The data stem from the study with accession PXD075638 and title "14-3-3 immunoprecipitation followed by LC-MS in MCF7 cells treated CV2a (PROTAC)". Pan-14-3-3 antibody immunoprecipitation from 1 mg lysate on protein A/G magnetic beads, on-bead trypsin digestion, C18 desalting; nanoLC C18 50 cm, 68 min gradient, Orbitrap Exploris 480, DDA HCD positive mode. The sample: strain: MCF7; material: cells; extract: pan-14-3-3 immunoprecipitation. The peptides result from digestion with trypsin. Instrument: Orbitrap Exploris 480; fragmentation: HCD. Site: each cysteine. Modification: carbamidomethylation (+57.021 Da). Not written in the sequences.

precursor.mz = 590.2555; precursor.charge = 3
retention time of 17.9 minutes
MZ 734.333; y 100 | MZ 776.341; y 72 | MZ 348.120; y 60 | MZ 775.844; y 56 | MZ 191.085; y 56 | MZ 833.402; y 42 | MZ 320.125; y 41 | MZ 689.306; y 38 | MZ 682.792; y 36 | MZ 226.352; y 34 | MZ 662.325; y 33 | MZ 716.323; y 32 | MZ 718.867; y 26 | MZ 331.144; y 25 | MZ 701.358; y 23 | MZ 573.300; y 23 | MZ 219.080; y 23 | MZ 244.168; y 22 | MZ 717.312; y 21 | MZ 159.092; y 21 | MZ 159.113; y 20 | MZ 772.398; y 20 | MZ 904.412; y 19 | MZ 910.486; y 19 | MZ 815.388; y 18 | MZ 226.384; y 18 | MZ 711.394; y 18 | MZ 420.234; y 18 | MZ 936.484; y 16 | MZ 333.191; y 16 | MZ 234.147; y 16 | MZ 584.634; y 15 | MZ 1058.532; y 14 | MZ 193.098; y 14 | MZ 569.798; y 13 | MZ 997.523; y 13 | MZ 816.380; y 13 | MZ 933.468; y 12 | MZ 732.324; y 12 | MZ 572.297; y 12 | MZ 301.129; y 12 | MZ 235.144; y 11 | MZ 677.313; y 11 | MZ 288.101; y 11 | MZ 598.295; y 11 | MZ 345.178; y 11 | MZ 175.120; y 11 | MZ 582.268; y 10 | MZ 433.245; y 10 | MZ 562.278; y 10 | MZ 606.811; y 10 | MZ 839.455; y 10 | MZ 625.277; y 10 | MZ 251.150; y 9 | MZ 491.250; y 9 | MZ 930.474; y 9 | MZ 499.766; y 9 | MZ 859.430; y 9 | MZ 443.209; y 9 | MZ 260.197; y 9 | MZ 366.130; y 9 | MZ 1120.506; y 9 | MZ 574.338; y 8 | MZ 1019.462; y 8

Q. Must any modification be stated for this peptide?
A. No, nothing to report.

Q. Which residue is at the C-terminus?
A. Arginine [R].

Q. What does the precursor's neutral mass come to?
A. 1767.745 Da [(m/z − 1.00728) × 3].

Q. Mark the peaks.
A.
| m/z | ion |
|---|---|
| 175.12 | y1 +R |
| 689.31 | y6 |
| 776.34 | y7 +S |
| 1019.46 | y9 +DK |
| 1120.51 | y10 +T |
| 625.28 | y11++ +E |
| 682.79 | y12++ +D |
| 732.32 | y13++ +V |
| 775.84 | y14++ +S |
| 219.08 | b2 +SM |
| 288.10 | b3-H2O |
| 191.09 | a2 |
| 345.18 | int TDK |

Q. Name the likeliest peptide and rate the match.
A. SMSVDETDKSPCEAGR
ID confidence: 99%
Apparently also in the isolation window: IRDTSQASAQHQLWK/3 at m/z 590.31, with y2 333.19, b5 573.30, y4 574.34, b6 701.36, y5 711.39, b7 772.40, y6 839.46, b8 859.43, y7 910.49, y8 997.52, b10 1058.53